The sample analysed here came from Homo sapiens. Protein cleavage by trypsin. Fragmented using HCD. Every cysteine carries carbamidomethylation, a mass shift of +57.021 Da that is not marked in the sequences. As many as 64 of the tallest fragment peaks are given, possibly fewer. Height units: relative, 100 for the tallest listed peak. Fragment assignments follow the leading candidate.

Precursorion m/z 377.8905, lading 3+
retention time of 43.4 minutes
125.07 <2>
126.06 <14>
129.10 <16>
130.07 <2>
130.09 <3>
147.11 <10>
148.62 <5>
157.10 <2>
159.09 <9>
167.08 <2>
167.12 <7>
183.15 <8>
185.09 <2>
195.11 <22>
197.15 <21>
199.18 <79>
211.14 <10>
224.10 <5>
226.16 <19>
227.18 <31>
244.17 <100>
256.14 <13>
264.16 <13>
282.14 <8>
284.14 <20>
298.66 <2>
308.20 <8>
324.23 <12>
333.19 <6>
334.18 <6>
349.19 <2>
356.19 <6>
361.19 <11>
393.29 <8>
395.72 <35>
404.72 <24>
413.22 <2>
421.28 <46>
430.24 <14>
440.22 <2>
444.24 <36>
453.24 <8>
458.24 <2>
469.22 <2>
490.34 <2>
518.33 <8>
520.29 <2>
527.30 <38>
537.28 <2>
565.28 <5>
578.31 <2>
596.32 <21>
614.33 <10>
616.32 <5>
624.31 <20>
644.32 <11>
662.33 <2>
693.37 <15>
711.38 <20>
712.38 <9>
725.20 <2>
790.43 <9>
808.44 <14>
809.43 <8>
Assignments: [(244.17, "y2"), (199.18, "a2"), (421.28, "b4"), (527.30, "y4"), (444.24, "y8-H2O^2"), (395.72, "y7-H2O^2"), (227.18, "b2"), (404.72, "y7^2"), (195.11, "internal PP"), (596.32, "y5-H2O"), (711.38, "y6"), (284.14, "internal PW"), (226.16, "y2-H2O"), (129.10, "y1-H2O"), (693.37, "y6-H2O"), (808.44, "y7"), (430.24, "y3"), (264.16, "y4^2"), (256.14, "internal PW-CO"), (324.23, "b3"), (147.11, "y1"), (211.14, "internal LP"), (614.33, "y5"), (790.43, "y7-H2O"), (159.09, "imm. W"), (453.24, "y8^2"), (393.29, "a4"), (308.20, "internal LPP"), (282.14, "internal PPS"), (518.33, "b5"), (183.15, "internal LP-CO"), (167.12, "internal PP-CO"), (356.19, "y6^2"), (565.28, "internal PPSPW"), (130.09, "y1-NH3"), (298.66, "y5-H2O^2"), (662.33, "internal PPPSPW"), (185.09, "internal PS"), (167.08, "internal PS-H2O"), (490.34, "a5"), (157.10, "internal PS-CO"), (413.22, "y3-NH3")]
Putative peptide: ILPPPSPWPK - 99%
Modifications: none
Chemical formula: C57H86N12O12
Theoretical neutral mass: 1130.6488 Da
Mass error: +0.8 ppm
Source protein: ADP-ribosylation factor-binding protein GGA2 (GGA2, Q9UJY4)
Protein positions: 172-181
Protein's organism: Homo sapiens
Residues whose order the peaks leave open: none